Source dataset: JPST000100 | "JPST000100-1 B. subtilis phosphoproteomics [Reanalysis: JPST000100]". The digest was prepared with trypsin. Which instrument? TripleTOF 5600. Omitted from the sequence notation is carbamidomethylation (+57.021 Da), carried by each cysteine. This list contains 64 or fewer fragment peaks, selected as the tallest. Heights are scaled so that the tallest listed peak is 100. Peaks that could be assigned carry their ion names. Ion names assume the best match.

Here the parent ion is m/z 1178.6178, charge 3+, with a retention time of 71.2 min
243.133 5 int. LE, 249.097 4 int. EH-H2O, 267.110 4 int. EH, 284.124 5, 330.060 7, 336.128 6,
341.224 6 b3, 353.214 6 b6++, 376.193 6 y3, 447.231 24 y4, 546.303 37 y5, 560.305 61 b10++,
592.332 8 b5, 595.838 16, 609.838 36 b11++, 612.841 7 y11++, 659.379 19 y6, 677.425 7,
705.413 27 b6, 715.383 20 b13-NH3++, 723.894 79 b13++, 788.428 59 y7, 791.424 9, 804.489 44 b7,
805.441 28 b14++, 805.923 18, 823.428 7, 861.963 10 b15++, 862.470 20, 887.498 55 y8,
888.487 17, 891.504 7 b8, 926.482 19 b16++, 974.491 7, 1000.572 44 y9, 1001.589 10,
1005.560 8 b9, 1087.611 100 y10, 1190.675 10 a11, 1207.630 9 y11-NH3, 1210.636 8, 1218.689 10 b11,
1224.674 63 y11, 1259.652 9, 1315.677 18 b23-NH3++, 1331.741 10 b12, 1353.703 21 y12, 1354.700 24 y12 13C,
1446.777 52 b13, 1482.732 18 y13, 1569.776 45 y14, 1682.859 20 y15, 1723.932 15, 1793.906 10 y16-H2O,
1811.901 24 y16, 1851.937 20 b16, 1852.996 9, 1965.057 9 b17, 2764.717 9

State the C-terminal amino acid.
R = arginine.

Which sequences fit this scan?
1. RIAHNIVSNNVLDYLELSEEHSLVEIVANSR, 0.99

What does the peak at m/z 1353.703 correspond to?
mz=1353.703; ion=y12; description=the last 12 residues (EHSLVEIVANSR), charge 1+

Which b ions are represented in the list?
b3, b5, b6, b7, b8, b9, b10, b11, b12, b13, b14, b15, b16 and b17.

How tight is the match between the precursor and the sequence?
Taking 1178.6164 as the calculated m/z, the error equals +1.2 ppm.